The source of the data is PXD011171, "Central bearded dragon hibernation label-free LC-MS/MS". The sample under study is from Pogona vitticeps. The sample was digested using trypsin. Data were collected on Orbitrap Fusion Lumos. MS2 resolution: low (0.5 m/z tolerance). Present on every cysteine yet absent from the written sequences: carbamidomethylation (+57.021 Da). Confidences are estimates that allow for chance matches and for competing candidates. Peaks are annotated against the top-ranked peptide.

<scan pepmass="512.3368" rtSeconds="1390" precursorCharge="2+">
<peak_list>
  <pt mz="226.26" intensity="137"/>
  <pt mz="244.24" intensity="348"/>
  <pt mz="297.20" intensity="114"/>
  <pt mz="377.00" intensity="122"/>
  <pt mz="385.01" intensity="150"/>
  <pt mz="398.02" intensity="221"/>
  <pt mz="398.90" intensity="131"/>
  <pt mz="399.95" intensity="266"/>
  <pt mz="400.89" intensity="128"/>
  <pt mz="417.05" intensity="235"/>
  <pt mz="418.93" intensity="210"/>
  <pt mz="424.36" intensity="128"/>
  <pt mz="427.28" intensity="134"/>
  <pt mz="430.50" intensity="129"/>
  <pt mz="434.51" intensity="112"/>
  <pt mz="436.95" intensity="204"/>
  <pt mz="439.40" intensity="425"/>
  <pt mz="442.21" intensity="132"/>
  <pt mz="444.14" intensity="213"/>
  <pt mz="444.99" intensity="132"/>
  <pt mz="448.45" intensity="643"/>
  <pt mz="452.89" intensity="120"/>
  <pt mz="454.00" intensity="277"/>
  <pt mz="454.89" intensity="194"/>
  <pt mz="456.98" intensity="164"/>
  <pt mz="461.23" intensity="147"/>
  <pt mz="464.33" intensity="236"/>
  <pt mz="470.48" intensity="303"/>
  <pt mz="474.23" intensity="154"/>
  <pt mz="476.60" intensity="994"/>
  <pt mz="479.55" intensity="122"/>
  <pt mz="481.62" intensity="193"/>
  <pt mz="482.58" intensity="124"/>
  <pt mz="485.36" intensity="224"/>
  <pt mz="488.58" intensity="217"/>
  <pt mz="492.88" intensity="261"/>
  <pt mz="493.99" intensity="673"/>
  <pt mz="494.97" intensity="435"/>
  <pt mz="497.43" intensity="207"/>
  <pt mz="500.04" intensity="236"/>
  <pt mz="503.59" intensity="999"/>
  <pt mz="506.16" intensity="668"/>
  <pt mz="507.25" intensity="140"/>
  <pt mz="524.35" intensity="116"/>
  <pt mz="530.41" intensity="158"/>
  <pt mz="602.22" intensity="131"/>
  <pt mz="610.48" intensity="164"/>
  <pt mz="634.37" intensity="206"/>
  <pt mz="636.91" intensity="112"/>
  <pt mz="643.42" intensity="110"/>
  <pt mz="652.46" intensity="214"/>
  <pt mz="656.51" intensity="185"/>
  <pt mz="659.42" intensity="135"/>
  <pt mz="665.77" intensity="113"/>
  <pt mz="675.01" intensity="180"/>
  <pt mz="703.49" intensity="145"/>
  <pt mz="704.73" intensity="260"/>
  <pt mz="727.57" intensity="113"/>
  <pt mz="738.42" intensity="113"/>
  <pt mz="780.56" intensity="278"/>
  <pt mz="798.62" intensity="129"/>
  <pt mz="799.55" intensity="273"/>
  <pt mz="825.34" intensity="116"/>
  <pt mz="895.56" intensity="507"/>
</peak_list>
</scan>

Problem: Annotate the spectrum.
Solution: 244.24: y2 +PK, 656.51: y6, 727.57: y7 +A, 798.62: y8 +A, 399.95: y8(2+), 895.56: y9 +P, 448.45: y9(2+), 226.26: b2 +KP, 297.20: b3 +A, 524.35: b6 +AGV, 652.46: b7 +K, 780.56: b8 +K, 439.40: b9(2+) +P, 503.59: precursor-H2O(2+)

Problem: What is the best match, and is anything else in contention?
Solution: KPAAGVKKPK [0.99]

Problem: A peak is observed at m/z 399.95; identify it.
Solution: The peak at m/z 399.95 is y8(2+): the last 8 residues (AAGVKKPK), charge 2+.

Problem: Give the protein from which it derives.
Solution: Histone H1.4 (H1-4, A0A6J0T843), residues 134 to 143.

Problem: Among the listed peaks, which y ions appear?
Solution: y2, y6, y7, y8 and y9.

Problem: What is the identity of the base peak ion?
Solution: m/z 503.59: precursor-H2O(2+), the whole peptide after loss of water.